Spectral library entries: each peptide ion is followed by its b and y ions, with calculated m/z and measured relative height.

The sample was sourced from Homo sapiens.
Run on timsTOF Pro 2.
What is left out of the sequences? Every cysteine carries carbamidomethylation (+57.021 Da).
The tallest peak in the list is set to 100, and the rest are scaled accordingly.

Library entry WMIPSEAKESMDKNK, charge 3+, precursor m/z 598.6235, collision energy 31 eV
389.251=26 y3
490.247=29 y8++
590.287=15 y10++
682.330=100 y12++
722.350=54 y6
738.872=12 y13++
851.393=38 y7
1179.567=27 y10

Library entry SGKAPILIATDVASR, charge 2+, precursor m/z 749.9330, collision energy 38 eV
262.151=25 y2
273.156=38 b3
333.188=19 y3
344.193=86 b4
432.257=38 y4
441.246=21 b5
547.283=20 y5
554.330=11 b6
648.331=24 y6
667.414=23 b7
719.368=40 y7
780.498=26 b8
832.452=27 y8
851.535=22 b9
945.536=25 y9
1058.620=24 y10
1067.609=6 b11
1155.673=100 y11
1226.710=61 y12

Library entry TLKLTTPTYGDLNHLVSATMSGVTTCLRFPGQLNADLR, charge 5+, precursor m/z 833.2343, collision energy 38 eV
288.203=52 y2
343.234=10 b3
456.318=26 b4
474.267=37 y4
492.267=50 y9++
510.292=26 b9++
565.801=49 y10++
588.310=44 y5
596.316=58 b11++
643.852=95 y11++
658.413=36 b6
700.394=47 y12++
701.394=51 y6
778.409=52 b14++
780.409=75 y13++
830.933=57 y14++
834.951=49 b15++
881.457=100 y15++
884.486=10 b16++
928.002=59 b17++
930.991=44 y16++
959.502=41 y17++
963.520=10 b18++
983.527=10 y9
1003.018=57 y18++
1014.044=24 b19++
1019.577=22 b9
1068.538=35 y19++
1130.595=47 y10
1151.591=42 b22++
1154.580=43 y21++
1198.096=23 y22++
1201.125=49 b23++
1247.631=47 y23++
1251.649=11 b24++
1304.710=23 b12
1543.779=22 y28++

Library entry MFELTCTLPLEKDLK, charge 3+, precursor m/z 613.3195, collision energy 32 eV
260.197=48 y2
375.224=36 y3
408.159=34 b3
421.753=62 y7++
478.295=17 y8++
503.319=92 y4
608.834=42 y10++
622.291=45 b5
632.361=47 y5
659.358=75 y11++
715.900=56 y12++
745.445=52 y6
780.421=98 y13++
782.321=19 b6
842.498=78 y7
846.423=100 b14++
853.955=41 y14++
955.582=19 y8
996.453=16 b8
1056.630=53 y9
1216.661=42 y10

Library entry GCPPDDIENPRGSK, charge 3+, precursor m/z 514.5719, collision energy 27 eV
544.320=32 y5
565.775=11 y10++
614.302=44 y11++
662.828=100 y12++
787.406=10 y7
1130.544=4 y10
1227.596=11 y11

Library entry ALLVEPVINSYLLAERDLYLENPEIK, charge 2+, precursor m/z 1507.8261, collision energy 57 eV
298.213=100 b3
397.281=38 b4
486.292=32 y4
600.335=32 y5
835.529=16 b8

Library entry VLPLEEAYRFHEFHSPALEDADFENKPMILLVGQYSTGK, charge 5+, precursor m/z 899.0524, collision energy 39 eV
305.182=22 y3
342.172=19 y6++
392.214=21 y4
423.297=19 b4
533.301=34 y10++
552.339=22 b5
555.277=6 y5
683.336=51 y6
703.889=12 y13++
740.357=100 y7
767.937=8 y14++
816.414=25 b13++
839.426=55 y8
884.944=40 b14++
889.479=26 y16++
928.460=34 b15++
952.510=59 y9
963.014=43 y17++
1012.505=14 b17++
1020.527=14 y18++
1065.594=16 y10
1071.583=24 b9
1133.568=24 b19++
1178.080=6 y21++
1178.678=13 y11
1191.082=32 b20++
1226.600=31 b21++
1284.114=13 b22++
1318.667=13 y24++
1406.771=13 y13
1430.713=31 y26++

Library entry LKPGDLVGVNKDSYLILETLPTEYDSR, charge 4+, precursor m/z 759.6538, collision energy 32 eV
242.186=10 b2
262.151=12 y2
434.196=100 y7++
490.738=22 y8++
511.287=6 b5
540.241=30 y4
541.262=22 y9++
618.851=21 b12++
624.372=33 b6
662.367=14 b13++
669.284=21 y5
723.440=28 b7
743.899=5 b14++
770.332=22 y6
800.441=33 b15++
856.983=49 b16++
867.384=59 y7
879.530=25 b9
913.525=17 b17++
978.046=26 b18++
980.468=12 y8
1022.018=22 y17++
1028.570=12 b19++
1081.516=20 y9
1085.112=21 b20++
1121.668=5 b11
1210.559=34 y10
1323.643=19 y11
1599.874=5 b15

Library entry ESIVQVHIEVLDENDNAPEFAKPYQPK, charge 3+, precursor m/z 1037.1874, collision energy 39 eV
244.166=76 y2
429.234=77 b4
557.293=47 b5
602.822=52 y10++
632.340=70 y5
638.340=56 y11++
656.361=52 b6
695.362=15 y12++
760.435=94 y6
793.420=76 b7
874.418=38 y15++
906.504=67 b8
978.541=73 y8
1035.547=36 b9
1102.529=100 y19++
1140.045=17 b20++
1159.071=35 y20++
1204.636=42 y10
1227.600=47 y21++
1277.135=68 y22++
1491.769=15 b13

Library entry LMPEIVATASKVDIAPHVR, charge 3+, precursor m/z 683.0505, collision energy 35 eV
245.132=9 b2
274.187=30 y2
346.714=53 y6++
411.246=62 y3
453.761=9 y8++
508.299=64 y4
561.325=64 y10++
579.336=100 y5
596.844=21 y11++
647.367=48 y12++
678.366=50 b13++
682.886=91 y13++
683.380=18 b6
692.420=23 y6
732.420=42 y14++
770.426=9 b15++
788.962=43 y15++
807.447=60 y7
853.483=22 y16++
902.010=55 y17++
906.516=41 y8
1034.611=18 y9
1121.643=42 y10
1192.680=21 y11
1364.765=40 y13

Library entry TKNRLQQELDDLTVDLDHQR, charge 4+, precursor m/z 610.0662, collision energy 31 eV
371.222=41 b6++
435.251=62 b7++
440.236=100 y3
499.773=93 b8++
548.791=53 y9++
555.263=37 y4
556.315=36 b9++
613.378=14 b5
613.828=37 b10++
668.347=52 y5
671.341=51 b11++
727.884=48 b12++
741.437=73 b6
778.407=81 b13++
783.374=52 y6
882.443=42 y7
983.490=12 y8

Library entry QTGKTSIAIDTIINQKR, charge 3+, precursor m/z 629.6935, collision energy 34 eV
303.214=40 y2
386.245=66 y6++
431.272=34 y3
436.769=33 y7++
494.283=38 y8++
508.275=50 b10++
545.315=98 y4
603.310=57 b6
642.885=100 y11++
658.399=72 y5
771.484=45 y6
787.431=65 b8
800.973=32 y14++
872.531=79 y7
900.515=11 b9
987.558=59 y8
1100.642=23 y9
1116.589=35 b11
1171.679=45 y10

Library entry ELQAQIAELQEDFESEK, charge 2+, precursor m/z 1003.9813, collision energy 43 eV
243.134=18 b2
363.187=45 y3
371.193=50 b3
442.230=25 b4
492.230=33 y4
570.288=100 b5
639.298=30 y5
683.372=61 b6
754.325=37 y6
754.409=30 b7
883.368=41 y7
883.452=21 b8
996.536=32 b9
1011.427=15 y8
1124.511=17 y9
1124.595=35 b10
1253.553=14 y10
1253.637=18 b11
1324.590=39 y11
1437.674=29 y12
1565.733=28 y13
1636.770=33 y14
1644.775=22 b14

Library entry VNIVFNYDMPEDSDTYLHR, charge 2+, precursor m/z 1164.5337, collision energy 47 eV
327.203=88 b3
425.262=63 y3
426.271=86 b4
573.340=38 b5
588.325=18 y4
891.432=45 y7
965.473=100 b8
1232.554=32 y10
1363.595=15 y11
1478.622=60 y12
1641.685=40 y13